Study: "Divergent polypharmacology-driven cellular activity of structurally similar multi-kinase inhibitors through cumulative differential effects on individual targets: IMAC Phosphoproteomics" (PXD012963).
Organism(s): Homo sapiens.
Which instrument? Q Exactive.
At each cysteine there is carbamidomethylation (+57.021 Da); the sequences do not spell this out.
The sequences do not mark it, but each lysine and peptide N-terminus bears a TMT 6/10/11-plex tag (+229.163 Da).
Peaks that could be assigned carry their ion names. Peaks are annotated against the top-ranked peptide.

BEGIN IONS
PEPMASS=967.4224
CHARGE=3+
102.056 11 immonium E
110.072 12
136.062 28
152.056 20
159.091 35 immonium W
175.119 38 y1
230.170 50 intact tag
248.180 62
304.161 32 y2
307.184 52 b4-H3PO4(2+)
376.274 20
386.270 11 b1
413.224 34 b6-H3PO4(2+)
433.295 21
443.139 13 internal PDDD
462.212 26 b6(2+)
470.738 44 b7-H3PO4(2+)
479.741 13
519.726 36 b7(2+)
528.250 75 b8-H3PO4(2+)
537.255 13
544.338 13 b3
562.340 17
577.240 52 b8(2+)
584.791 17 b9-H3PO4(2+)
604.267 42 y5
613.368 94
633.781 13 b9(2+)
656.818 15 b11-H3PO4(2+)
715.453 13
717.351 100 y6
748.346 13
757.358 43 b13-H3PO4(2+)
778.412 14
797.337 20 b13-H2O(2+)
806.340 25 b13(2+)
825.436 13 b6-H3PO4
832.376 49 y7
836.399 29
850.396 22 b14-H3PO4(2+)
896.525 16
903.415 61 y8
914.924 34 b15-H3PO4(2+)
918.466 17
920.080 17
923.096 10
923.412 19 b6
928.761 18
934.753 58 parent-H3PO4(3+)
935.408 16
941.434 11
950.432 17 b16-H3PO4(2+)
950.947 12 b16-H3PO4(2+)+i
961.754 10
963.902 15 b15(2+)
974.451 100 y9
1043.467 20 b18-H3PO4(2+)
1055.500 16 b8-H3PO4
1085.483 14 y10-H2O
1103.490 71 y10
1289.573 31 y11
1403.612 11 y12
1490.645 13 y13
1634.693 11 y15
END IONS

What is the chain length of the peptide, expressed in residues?
24 amino acid residues.

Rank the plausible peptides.
RSAS[Phospho]PDDDLGSSNWEAADLGNEER
Chance of being right: 98%